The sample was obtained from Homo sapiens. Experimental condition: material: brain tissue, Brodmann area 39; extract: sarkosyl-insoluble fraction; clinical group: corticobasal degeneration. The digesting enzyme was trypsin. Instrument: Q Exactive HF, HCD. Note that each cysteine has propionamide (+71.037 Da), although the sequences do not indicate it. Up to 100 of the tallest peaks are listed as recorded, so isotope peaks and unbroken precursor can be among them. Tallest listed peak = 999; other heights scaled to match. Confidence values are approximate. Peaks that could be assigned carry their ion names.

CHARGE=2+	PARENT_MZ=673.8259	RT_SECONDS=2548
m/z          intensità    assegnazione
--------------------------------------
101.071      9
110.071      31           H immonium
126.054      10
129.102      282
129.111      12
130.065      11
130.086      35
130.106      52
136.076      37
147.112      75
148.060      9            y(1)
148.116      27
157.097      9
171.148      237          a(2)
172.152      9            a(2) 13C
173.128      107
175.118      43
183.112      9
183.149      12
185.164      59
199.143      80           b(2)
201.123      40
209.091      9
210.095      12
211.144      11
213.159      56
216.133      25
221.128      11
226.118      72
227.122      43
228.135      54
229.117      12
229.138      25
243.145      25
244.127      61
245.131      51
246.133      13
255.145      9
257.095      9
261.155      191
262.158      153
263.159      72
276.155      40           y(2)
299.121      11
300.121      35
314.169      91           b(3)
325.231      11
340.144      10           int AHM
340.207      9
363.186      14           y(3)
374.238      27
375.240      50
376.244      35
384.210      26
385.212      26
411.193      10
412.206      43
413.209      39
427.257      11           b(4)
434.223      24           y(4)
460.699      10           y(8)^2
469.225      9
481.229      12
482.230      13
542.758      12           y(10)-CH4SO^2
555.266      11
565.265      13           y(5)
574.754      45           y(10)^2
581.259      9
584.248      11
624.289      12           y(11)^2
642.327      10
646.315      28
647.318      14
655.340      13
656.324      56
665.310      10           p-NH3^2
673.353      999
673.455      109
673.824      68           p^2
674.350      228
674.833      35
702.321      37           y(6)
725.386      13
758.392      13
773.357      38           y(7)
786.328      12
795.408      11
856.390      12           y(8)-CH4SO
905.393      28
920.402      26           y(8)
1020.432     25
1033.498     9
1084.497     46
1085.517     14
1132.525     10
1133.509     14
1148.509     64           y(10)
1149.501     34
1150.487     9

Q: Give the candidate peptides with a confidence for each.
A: VVDLM[Oxidation]AHMASKE - 99%